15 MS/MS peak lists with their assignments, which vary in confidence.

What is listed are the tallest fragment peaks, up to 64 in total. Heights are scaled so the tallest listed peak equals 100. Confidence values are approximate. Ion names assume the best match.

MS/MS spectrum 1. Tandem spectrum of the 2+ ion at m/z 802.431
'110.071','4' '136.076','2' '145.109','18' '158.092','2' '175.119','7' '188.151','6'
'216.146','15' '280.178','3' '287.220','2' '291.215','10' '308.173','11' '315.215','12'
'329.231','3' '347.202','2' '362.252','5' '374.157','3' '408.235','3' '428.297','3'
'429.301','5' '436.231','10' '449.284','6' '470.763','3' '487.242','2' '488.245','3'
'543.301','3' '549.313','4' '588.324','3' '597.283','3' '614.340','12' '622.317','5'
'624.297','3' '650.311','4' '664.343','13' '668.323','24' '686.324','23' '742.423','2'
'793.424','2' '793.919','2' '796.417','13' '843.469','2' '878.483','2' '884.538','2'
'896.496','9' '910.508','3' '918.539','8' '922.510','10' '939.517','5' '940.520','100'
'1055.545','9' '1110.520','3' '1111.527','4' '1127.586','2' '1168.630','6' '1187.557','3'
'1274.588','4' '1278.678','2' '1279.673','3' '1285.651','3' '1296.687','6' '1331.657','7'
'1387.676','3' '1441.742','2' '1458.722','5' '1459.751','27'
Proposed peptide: none found

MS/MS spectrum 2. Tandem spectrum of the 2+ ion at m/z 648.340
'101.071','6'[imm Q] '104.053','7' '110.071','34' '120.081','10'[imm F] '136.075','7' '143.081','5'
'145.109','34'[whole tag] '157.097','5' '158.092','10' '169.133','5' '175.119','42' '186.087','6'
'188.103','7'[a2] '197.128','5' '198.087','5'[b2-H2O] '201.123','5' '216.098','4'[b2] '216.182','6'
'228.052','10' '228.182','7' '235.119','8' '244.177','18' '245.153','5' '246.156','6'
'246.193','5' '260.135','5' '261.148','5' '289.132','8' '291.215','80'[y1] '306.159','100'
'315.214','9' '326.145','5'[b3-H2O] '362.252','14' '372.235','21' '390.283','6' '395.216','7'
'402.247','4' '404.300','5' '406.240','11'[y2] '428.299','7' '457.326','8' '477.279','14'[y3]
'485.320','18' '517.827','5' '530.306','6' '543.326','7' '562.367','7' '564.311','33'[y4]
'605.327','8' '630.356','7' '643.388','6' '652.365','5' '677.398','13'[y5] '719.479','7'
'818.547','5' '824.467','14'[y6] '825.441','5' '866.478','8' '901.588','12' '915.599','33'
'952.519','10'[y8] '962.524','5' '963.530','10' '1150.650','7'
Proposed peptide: NTQGAFISADK(+144.10)
How sure: 0.99
Cleavages seen: 8 of 10
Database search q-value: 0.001

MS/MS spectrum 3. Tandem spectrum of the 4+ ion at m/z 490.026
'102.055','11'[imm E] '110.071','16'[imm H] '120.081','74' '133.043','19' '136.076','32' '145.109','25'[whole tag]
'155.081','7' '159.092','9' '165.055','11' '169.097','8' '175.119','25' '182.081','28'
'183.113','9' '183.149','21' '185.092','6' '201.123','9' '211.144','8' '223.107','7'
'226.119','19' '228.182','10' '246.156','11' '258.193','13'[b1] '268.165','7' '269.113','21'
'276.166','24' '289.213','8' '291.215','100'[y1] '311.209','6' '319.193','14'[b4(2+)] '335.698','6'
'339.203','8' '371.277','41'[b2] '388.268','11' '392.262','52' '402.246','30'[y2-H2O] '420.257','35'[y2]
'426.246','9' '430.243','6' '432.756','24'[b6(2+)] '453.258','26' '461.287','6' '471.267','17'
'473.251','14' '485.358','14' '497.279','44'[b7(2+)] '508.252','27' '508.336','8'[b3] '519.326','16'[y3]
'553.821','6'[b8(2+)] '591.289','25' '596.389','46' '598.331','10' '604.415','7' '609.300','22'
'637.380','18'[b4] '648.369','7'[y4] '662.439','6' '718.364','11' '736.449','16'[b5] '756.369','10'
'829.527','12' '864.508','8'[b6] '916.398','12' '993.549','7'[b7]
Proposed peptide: (+144.10)-LLHEVQELTTEVEK(+144.10) at M+1
How sure: 0.99
Cleavages seen: 12 of 13
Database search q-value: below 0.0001

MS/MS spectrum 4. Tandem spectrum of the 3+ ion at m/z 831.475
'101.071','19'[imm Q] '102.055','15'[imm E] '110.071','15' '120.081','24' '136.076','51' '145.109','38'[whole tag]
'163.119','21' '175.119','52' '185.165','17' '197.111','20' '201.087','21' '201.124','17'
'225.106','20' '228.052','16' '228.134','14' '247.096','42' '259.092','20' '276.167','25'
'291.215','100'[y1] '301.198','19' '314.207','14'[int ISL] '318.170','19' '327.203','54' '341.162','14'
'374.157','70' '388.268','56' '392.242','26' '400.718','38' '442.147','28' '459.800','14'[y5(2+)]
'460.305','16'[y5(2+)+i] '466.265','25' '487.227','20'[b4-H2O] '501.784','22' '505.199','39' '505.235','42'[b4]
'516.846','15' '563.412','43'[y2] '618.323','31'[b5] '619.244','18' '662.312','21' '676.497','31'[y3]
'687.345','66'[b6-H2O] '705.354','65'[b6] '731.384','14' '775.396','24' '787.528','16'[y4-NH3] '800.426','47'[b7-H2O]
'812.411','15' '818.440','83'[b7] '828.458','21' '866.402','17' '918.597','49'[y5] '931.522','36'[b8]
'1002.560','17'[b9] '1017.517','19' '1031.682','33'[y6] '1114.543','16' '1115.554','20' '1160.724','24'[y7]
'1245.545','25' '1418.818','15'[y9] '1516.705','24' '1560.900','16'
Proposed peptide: (+144.10)-N(+0.98)GSTISLLAAEEEINQLK(+144.10)K(+144.10) at M+1
How sure: 0.90
Cleavages seen: 13 of 18

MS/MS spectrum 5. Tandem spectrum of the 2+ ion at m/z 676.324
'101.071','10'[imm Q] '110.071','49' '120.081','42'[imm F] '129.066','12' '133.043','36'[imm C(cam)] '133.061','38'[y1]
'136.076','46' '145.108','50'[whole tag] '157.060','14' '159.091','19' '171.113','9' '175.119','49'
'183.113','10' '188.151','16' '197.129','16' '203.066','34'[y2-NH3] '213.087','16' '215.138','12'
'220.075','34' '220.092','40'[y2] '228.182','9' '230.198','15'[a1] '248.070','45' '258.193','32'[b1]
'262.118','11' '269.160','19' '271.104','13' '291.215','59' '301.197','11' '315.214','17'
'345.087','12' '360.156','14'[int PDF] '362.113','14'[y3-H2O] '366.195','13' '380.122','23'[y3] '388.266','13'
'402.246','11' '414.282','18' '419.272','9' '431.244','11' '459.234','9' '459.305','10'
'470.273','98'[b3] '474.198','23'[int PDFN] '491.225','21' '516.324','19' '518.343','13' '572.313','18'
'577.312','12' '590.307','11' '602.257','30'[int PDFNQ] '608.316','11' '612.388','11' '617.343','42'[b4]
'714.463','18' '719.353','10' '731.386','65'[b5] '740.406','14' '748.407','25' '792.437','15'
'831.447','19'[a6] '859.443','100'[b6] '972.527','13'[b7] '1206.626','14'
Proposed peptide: (+144.10)-LPDFNQIC(+57.02)SN
How sure: 0.99
Cleavages seen: 8 of 9
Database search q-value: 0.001

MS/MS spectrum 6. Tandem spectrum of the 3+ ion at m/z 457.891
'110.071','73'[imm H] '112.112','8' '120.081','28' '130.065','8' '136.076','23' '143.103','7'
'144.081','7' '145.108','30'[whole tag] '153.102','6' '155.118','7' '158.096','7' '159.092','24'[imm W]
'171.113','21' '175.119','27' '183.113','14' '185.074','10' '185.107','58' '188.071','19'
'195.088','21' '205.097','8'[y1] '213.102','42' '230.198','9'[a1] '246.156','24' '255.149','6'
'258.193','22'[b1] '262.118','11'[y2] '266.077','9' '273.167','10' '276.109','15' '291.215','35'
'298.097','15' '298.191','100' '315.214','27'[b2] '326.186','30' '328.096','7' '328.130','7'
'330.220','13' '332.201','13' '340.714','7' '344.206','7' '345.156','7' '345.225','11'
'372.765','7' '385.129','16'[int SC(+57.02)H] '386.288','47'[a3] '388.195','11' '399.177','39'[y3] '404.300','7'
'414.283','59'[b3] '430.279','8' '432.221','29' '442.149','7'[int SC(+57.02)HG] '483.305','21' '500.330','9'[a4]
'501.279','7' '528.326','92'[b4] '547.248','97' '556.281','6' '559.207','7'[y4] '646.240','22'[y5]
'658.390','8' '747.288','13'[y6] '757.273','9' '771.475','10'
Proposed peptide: (+144.10)-LGVNPTSC(+57.02)HGW
How sure: 0.99
Cleavages seen: 10 of 10
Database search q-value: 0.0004

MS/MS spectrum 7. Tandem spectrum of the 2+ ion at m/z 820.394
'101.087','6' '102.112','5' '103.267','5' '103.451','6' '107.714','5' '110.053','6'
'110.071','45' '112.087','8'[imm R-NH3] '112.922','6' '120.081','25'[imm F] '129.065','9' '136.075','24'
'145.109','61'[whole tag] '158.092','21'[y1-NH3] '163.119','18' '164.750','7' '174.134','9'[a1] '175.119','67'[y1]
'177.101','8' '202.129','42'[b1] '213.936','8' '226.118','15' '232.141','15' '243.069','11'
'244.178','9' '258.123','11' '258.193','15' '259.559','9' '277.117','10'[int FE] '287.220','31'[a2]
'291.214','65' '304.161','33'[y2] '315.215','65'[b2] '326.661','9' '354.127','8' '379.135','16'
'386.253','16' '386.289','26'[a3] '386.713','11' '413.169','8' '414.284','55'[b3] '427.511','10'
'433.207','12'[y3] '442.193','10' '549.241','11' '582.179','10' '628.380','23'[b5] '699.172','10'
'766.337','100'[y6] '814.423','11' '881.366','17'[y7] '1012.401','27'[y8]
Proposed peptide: (+144.10)-GLVVDMN(+0.98)GFEEER
How sure: 0.90
Cleavages seen: 9 of 12

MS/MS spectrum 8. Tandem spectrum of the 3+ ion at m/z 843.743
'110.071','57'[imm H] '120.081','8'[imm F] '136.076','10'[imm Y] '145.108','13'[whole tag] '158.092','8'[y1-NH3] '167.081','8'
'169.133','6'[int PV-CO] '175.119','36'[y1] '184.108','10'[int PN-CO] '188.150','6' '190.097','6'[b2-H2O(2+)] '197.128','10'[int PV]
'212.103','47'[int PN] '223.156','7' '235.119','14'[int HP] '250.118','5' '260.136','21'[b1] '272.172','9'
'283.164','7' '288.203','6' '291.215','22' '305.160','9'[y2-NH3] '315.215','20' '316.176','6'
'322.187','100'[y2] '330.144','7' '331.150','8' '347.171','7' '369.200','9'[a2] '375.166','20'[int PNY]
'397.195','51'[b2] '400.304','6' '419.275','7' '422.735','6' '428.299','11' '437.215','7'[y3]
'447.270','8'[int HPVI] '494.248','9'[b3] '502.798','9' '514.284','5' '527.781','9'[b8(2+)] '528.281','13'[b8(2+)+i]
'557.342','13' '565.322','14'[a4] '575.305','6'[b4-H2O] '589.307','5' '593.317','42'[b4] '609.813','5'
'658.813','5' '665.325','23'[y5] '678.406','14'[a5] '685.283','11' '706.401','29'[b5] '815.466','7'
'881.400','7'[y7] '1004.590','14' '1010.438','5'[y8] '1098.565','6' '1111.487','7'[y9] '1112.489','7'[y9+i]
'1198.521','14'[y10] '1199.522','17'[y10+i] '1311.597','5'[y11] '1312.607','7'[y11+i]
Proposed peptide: (+144.10)-DHPVIHPNYLSTETDVEDFR at M+1
How sure: 0.80
Alternatives: (+144.10)-DHPVIHPN(+0.98)YLSTETDVEDFR (confidence 0.10)
The 1 Da shift has two readings: isotope or deamidation.

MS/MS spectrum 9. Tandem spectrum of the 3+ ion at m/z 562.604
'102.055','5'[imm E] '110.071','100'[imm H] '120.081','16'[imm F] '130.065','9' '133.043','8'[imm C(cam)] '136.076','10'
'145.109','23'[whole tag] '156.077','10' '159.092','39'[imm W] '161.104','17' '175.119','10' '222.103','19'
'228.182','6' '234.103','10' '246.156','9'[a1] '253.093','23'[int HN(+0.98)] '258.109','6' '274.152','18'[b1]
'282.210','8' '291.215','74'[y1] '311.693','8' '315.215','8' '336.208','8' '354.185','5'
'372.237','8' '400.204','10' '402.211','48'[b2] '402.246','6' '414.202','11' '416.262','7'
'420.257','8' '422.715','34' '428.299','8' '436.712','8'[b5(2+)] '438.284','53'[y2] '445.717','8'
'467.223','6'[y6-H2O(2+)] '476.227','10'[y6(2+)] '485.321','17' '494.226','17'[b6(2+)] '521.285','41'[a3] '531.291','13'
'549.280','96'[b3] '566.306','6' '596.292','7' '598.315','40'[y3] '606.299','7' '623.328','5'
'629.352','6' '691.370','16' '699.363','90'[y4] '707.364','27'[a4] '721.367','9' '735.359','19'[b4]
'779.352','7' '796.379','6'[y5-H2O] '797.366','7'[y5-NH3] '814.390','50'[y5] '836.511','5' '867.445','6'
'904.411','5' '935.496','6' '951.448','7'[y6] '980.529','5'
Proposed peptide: (+144.10)-EQFWHN(+0.98)TC(+57.02)FK(+144.10)
How sure: 0.99
Cleavages seen: 9 of 9
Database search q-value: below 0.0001

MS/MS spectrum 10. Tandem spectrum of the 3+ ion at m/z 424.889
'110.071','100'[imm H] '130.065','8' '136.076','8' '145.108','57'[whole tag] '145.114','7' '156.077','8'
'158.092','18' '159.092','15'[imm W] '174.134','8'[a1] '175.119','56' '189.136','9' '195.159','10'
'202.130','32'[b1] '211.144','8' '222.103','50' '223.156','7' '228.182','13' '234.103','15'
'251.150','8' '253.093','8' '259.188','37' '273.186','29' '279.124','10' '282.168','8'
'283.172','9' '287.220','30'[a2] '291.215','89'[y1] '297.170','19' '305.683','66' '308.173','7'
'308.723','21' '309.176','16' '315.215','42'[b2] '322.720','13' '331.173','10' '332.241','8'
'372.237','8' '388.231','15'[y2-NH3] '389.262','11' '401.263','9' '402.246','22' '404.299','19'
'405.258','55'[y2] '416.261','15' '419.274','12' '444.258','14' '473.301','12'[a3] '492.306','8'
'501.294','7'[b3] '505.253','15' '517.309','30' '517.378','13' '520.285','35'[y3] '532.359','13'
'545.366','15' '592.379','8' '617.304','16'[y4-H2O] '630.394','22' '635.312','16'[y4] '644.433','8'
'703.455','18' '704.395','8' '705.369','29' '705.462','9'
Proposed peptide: (+144.10)-GIWHN(+0.98)DNK(+144.10)
How sure: 0.99
Cleavages seen: 7 of 7
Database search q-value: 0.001

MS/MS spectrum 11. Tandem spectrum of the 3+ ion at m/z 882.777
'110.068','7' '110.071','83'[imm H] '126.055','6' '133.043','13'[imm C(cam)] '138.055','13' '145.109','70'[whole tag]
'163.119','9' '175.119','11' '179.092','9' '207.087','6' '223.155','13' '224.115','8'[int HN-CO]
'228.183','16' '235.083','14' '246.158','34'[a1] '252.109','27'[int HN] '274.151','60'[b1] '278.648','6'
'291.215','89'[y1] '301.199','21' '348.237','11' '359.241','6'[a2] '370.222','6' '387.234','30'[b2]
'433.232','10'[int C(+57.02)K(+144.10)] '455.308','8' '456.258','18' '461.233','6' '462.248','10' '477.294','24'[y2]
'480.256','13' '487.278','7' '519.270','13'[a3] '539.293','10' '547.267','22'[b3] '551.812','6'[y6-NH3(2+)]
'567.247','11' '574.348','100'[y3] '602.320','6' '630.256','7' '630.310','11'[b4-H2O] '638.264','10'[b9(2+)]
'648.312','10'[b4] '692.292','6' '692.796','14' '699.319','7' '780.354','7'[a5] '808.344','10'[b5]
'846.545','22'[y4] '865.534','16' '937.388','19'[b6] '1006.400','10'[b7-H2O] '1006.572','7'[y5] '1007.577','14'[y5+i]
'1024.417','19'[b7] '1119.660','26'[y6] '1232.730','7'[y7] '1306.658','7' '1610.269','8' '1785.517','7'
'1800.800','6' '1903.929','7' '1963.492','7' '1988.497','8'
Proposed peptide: (+144.10)-EIC(+57.02)TC(+57.02)ESHNHILC(+57.02)K(+144.10)PWK(+144.10) at M+2
How sure: 0.99
Cleavages seen: 15 of 16
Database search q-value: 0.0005

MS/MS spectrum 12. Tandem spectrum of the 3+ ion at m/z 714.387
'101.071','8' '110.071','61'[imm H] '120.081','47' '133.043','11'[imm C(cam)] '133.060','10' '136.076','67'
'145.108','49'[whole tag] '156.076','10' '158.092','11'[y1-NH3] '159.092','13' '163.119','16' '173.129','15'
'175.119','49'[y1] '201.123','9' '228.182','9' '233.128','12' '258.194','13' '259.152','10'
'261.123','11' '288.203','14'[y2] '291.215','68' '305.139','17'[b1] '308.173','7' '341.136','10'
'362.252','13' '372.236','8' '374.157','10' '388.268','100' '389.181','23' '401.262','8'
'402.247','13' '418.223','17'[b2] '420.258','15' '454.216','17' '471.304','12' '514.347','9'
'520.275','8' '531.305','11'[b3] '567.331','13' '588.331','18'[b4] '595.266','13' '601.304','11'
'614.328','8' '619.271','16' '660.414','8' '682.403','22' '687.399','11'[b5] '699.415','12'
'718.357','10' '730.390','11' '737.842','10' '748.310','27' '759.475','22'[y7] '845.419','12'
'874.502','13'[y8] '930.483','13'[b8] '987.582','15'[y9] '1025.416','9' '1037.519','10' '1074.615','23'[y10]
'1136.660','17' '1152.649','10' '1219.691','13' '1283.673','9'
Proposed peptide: (+144.10)-C(+57.02)LIGVEGGHSLDTSLAVLR
How sure: 0.99
Cleavages seen: 12 of 18
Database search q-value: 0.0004

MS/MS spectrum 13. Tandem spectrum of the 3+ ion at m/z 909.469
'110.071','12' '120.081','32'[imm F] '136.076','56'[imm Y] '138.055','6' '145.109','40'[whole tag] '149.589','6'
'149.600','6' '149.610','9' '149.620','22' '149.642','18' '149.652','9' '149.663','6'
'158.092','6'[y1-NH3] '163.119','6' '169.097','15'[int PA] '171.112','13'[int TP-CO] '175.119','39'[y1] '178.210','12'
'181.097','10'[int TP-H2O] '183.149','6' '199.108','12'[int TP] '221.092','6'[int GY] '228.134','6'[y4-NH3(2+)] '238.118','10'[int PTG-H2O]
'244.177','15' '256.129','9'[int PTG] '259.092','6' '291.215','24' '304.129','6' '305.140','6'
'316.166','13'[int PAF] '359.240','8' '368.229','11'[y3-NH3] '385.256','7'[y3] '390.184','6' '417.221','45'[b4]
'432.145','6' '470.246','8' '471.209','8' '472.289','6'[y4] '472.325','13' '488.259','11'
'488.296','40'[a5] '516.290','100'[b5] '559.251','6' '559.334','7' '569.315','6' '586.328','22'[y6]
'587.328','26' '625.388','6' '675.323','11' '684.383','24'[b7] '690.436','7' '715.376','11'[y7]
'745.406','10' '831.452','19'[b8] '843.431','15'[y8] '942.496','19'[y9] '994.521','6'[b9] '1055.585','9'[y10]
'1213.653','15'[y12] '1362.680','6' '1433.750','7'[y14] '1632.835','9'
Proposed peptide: (+144.10)-GGTGVPAFYTPTGYGTLVQEGGSPIR
How sure: 0.98
Cleavages seen: 15 of 25
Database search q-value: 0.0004

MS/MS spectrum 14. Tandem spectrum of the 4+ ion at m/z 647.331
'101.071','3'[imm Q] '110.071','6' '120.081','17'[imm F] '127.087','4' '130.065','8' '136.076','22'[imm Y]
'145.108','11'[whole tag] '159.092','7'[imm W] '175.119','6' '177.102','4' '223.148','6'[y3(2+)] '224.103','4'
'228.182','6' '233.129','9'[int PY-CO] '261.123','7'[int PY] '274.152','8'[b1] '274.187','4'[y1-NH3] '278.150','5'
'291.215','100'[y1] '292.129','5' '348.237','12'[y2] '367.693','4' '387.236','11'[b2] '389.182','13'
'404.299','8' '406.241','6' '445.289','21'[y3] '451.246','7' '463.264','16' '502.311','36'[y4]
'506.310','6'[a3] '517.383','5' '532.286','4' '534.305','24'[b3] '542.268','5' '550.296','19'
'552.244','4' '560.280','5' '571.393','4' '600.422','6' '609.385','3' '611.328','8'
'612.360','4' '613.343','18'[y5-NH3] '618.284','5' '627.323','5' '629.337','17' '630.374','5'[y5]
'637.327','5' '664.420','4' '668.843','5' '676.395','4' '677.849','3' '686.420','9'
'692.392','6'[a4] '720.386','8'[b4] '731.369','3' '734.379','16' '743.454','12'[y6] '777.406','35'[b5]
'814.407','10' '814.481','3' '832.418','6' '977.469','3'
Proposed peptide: (+144.10)-EIFWGPC(+57.02)TPYQ(+0.98)YRLQGPGK(+144.10)
How sure: 0.70
Alternatives: (+144.10)-EIFWGPC(+57.02)TPYQYRLQGPGK(+144.10) at M+1 (confidence 0.20)
The 1 Da shift has two readings: isotope or deamidation.

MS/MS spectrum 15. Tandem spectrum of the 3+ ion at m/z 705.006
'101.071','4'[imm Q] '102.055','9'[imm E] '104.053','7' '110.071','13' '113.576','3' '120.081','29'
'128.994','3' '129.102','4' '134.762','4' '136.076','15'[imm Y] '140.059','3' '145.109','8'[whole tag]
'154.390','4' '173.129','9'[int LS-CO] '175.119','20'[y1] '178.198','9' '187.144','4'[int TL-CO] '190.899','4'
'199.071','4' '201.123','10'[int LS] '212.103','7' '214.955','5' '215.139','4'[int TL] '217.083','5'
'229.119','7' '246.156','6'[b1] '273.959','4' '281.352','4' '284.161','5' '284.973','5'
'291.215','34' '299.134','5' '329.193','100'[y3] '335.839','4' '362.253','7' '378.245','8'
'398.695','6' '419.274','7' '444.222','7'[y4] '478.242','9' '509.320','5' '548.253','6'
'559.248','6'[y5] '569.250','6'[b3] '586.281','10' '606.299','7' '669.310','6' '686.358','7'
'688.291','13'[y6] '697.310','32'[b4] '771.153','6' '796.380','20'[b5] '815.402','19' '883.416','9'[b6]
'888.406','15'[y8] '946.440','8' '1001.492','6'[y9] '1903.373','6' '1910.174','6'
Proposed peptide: (+144.10)-TYC(+57.02)QVSQTLSLEDDPGR
How sure: 0.99
Cleavages seen: 12 of 16
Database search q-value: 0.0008

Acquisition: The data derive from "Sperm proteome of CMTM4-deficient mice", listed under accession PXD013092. The sample originates from Mus musculus. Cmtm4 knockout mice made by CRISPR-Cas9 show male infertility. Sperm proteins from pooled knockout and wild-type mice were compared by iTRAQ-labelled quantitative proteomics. Sample details: material: sperm; itraq mix: Cmtm4 knockout and wild type. The sample was digested using trypsin. Spectra from Q Exactive.